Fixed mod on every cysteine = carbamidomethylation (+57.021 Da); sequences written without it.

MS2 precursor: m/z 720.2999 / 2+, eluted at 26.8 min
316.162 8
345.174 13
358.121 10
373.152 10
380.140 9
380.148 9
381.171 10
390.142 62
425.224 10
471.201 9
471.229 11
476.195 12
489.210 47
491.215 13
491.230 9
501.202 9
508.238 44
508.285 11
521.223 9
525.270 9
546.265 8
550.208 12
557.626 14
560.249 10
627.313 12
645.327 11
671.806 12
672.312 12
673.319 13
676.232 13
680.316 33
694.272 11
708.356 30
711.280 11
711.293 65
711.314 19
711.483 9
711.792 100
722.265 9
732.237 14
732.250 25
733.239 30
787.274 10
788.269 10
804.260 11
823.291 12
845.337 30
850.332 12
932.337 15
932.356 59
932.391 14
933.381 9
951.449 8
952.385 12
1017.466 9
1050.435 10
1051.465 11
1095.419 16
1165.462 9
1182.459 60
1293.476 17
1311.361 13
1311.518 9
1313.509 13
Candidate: KESYSIY(ph)VY(ph)K - very high, 99%
Modifications: phosphorylation on Y7 and phosphorylation on Y9; Molecular formula: C61H92N12O24P2; Calculated mass: 1438.5823 Da; Mass error: +2.1 ppm; Matched intensity: 49%; Backbone bonds with an ion: 7 of 9
Fragment ions: 711.792: prec-NH3++; 711.293: prec-H2O++; 390.142: y2; 1182.459: y8; 932.356: y6; 489.210: y3; 508.238: b4; 708.356: b6; 1293.476: b9; 1095.419: y7; 732.237: y4; 345.174: b3; 491.215: b4-NH3; 476.195: b7++; 471.201: y3-H2O; 933.381: b7-H2O

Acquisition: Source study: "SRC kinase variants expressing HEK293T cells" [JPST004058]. Sampled organism(s): Homo sapiens. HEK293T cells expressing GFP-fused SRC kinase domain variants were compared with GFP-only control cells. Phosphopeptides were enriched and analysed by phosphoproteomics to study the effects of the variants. The sample: strain: HEK293T; material: cell lysate; extract: TiO2 phosphopeptide enrichment. The sample was digested using trypsin.